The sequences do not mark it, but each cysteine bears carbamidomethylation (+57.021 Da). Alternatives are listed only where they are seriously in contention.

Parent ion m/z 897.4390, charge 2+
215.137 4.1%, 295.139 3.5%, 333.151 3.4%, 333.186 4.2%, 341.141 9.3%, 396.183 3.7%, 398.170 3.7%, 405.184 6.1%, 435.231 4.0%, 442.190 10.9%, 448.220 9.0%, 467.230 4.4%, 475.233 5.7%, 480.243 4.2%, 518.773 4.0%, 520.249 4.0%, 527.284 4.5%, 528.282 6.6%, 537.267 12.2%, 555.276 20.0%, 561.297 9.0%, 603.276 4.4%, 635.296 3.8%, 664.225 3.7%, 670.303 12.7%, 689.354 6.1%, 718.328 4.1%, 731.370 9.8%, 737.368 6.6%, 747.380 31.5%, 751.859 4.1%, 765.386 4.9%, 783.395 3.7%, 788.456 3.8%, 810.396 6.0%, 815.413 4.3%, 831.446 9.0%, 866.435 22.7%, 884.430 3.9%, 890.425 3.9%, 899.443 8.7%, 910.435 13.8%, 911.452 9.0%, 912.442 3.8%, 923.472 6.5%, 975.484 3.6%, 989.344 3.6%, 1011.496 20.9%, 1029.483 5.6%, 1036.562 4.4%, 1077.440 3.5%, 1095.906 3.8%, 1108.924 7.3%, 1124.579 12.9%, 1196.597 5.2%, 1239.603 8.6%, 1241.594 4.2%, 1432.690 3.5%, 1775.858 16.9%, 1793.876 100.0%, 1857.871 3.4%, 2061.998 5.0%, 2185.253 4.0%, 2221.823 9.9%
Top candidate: GPADTLDLTYWIDGTR 99%
Molecular formula: C80H120N20O27
Monoisotopic mass: 1792.8632 Da
Precursor mass error: +0.1 ppm
Backbone bonds with an ion: 10 of 15
From protein: Thrombospondin-2 (THBS2, P35442)
Protein positions: 119-134
Measured neutral mass: 1792.863 Da
Order not shown by the fragments: G1-D4, G14-R16
Explained peaks:
ion	m/z
parent+	1793.876
y_6+	747.380
b_9-H2O+	866.435
y_8+	1011.496
b_6+	555.276
y_7+	910.435
y_9+	1124.579
b_7+	670.303
b_6-H2O+	537.267
b_5+	442.190
b_4+	341.141
y_5+	561.297
y_4+	448.220
y_10+	1239.603
b_10-H2O+	1029.483
b_8-H2O+	765.386
a_6+	527.284
y_3+	333.186
b_9+	884.430
b_8+	783.395

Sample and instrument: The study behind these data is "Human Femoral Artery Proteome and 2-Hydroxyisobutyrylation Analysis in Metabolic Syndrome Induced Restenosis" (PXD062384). The specimen is from Homo sapiens. Proteins were digested with trypsin. The mass spectrometer was timsTOF Pro. Note that fragments of known charge are reported as if singly charged.